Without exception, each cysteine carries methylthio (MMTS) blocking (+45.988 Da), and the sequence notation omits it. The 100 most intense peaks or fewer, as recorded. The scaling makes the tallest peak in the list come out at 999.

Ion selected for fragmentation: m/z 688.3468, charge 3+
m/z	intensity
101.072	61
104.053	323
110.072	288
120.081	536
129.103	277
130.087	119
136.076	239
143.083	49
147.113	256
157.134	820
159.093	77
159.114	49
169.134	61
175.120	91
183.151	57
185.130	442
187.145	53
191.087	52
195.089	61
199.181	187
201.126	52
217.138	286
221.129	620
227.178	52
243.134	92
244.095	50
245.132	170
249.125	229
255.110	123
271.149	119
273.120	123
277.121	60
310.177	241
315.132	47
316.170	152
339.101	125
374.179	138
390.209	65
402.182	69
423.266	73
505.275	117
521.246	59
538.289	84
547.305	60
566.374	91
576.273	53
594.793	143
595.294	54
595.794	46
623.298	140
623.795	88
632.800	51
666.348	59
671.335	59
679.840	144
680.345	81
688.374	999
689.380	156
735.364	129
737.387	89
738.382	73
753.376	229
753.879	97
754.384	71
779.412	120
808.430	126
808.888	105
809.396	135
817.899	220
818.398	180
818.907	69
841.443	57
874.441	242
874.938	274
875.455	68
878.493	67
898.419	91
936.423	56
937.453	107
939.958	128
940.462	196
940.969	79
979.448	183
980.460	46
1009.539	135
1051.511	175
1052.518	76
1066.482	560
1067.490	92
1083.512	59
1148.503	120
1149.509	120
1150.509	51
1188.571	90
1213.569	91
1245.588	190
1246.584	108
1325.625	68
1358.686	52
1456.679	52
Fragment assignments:
147.113 y1
310.177 y2
423.266 y3
538.289 y4
666.348 y5
737.387 y6
808.430 y7
1051.511 y9
1188.571 y10
594.793 y10 2+
1245.588 y11
623.298 y11 2+
1358.686 y12
679.840 y12 2+
753.376 y13 2+
817.899 y14 2+
874.441 y15 2+
939.958 y16 2+
185.130 b2
316.170 b3
129.103 y1-H2O
130.087 y1-NH3
671.335 y12-NH3 2+
808.888 y14-H2O 2+
157.134 a2
143.083 internal-AA
195.089 internal-GH
217.138 internal-LM-CO
243.134 internal-LE
244.095 internal-NE
245.132 internal-LM
249.125 internal-EF-CO
277.121 internal-EF
315.132 internal-NEA
374.179 internal-MLE
521.246 internal-MLEF
101.072 immonium Q
104.053 immonium M
110.072 immonium H
120.081 immonium F
136.076 immonium Y
595.294 y10 2+ 13C
595.794 y10 2+ 13C2
623.795 y11 2+ 13C
680.345 y12 2+ 13C
753.879 y13 2+ 13C
754.384 y13 2+ 13C2
809.396 y14-H2O 2+ 13C
818.398 y14 2+ 13C
818.907 y14 2+ 13C2
874.938 y15 2+ 13C
940.462 y16 2+ 13C
940.969 y16 2+ 13C2
1052.518 y9 13C
1246.584 y11 13C
Sequence: ALMLEFLGHNEAAQDIYK
Est. probability: 0.99
Not ruled out: -
Error: -0.4 ppm
Matched intensity: 60%
Bond coverage: 15 of 17
Observed mass: 2062.019 Da
Termini: one end was not made by the enzyme
Order taken from the database: A1-L2, N10-E11

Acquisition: This one is from Saccharomyces cerevisiae. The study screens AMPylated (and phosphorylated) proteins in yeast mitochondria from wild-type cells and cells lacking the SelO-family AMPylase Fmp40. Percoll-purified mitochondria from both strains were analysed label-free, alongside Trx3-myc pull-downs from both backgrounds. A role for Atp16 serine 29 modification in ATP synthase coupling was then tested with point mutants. Sample details: material: mitochondria; method: Orbitrap Exploris 480, DDA positive mode. Protein cleavage by trypsin.